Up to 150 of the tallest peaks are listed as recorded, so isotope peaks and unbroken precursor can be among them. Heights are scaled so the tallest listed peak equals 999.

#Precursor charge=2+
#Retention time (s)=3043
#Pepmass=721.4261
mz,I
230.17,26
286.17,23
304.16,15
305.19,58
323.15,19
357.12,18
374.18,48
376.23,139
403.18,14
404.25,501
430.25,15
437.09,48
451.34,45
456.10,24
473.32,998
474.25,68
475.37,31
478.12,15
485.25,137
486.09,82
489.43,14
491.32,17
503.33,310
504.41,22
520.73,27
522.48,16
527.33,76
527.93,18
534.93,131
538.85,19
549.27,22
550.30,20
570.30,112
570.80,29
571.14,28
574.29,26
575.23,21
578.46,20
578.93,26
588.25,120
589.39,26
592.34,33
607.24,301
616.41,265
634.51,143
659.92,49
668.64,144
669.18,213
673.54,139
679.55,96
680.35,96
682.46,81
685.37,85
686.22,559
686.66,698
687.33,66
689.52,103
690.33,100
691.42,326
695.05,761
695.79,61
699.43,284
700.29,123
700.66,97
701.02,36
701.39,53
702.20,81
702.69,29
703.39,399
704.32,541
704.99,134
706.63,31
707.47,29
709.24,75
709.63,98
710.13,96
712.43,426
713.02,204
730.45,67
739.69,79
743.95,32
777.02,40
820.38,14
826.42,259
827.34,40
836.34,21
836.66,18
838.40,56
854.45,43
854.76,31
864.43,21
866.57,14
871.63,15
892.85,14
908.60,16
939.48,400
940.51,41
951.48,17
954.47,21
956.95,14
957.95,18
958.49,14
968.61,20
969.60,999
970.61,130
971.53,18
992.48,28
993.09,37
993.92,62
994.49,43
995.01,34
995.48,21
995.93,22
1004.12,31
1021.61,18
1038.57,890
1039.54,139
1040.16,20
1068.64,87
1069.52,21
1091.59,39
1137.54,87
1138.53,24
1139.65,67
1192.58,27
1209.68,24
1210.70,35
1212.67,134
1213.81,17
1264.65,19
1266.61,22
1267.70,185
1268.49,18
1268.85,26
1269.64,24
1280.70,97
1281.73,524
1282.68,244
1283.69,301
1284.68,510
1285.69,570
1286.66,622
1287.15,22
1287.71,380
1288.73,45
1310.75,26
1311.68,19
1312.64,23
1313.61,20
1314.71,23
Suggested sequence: (+304.21)-VVLTHDVAQR
Assignment confidence: 99%
Chemical formula: C57[13C]7H109N17[15N]2O18
Precursor mass error: +0.2 ppm
Matched intensity: 39%
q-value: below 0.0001
Order not shown by the fragments: T4-H5
Matched peaks:
| m/z | ion |
|---|---|
| 374.18 | y3 |
| 376.23 | a1 |
| 404.25 | b1 |
| 473.32 | y4 |
| 474.25 | y4 iso1 |
| 485.25 | b2-H2O or b6++ |
| 503.33 | b2 |
| 504.41 | b2 iso1 |
| 534.93 | b7++ |
| 570.30 | y5-H2O or b8++ |
| 588.25 | y5 |
| 589.39 | y5 iso1 |
| 616.41 | b3 |
| 634.51 | b9++ |
| 689.52 | a4 |
| 699.43 | b4-H2O |
| 700.29 | b4-H2O iso1 |
| 712.43 | precursor-H2O++ |
| 826.42 | y7 |
| 827.34 | y7 iso1 |
| 854.45 | b5 |
| 939.48 | y8 |
| 940.51 | y8 iso1 |
| 969.60 | b6 |
| 970.61 | b6 iso1 |
| 1038.57 | y9 |
| 1039.54 | y9 iso1 |
| 1068.64 | b7 |
| 1069.52 | b7 iso1 |
| 1139.65 | b8 |
| 1267.70 | b9 |

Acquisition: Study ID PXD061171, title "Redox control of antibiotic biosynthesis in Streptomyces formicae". Organism: Streptomyces formicae. The sample: material: whole-cell biomass; medium: SFM agar; time: 5 days growth. Digestion: trypsin. Instrument used: Orbitrap Eclipse. Fragmentation used: CID. Fragment tolerance: 0.5 m/z.